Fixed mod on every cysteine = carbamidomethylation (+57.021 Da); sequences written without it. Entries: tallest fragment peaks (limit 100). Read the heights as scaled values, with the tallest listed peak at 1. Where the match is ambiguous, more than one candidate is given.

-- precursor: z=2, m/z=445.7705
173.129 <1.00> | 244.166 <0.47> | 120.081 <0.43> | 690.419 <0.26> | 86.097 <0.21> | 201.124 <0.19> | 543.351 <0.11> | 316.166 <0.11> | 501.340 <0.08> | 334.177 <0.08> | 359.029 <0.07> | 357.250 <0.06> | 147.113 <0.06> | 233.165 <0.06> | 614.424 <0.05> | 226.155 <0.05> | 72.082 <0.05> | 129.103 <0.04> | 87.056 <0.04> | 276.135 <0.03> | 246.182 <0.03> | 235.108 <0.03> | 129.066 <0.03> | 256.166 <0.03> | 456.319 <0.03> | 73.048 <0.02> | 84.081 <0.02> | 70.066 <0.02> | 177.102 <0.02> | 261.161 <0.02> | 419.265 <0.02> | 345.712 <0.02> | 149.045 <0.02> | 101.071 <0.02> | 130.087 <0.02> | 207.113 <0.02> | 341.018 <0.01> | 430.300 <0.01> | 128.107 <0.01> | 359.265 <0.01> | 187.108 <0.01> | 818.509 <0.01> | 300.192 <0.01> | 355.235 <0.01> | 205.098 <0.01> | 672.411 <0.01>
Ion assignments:
m/z 70.066: imm P
m/z 72.082: imm V
m/z 84.081: imm K-NH3
m/z 86.097: imm L/I
m/z 120.081: imm F
m/z 129.103: y_1-H2O
m/z 130.087: y_1-NH3
m/z 147.113: y_1
m/z 173.129: a_2
m/z 187.108: internal SV
m/z 201.124: b_2
m/z 207.113: internal FS-CO
m/z 226.155: y_2-H2O
m/z 233.165: internal LF-CO
m/z 235.108: internal FS
m/z 244.166: y_2
m/z 261.161: internal LF
m/z 300.192: internal SVL
m/z 316.166: internal FSV-H2O
m/z 334.177: internal FSV
m/z 345.712: y_6^2
m/z 357.250: y_3
m/z 456.319: y_4
m/z 543.351: y_5
m/z 672.411: y_6-H2O
m/z 690.419: y_6
Proposed peptides:
1) SLFSVLPK (confidence 0.99)
Precursor mass error: -1.0 ppm
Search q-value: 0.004
Taxon: Photorhabdus laumondii
Neutral mass: 889.526 Da
Stretches of unproven order: S1-L2
Probable co-eluting peptide: AGFLAAIVK, charge 2, m/z 445.28; its peaks: b_2 129.066, y_2 246.182, b_3 276.135, y_3 359.265, y_4 430.300, y_5 501.340, y_6 614.424, y_8 818.509

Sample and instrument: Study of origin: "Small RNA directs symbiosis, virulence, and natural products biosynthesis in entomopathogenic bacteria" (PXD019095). Source organism: Photorhabdus laumondii. Enzyme: trypsin. The experiment used Q Exactive as its mass spectrometer.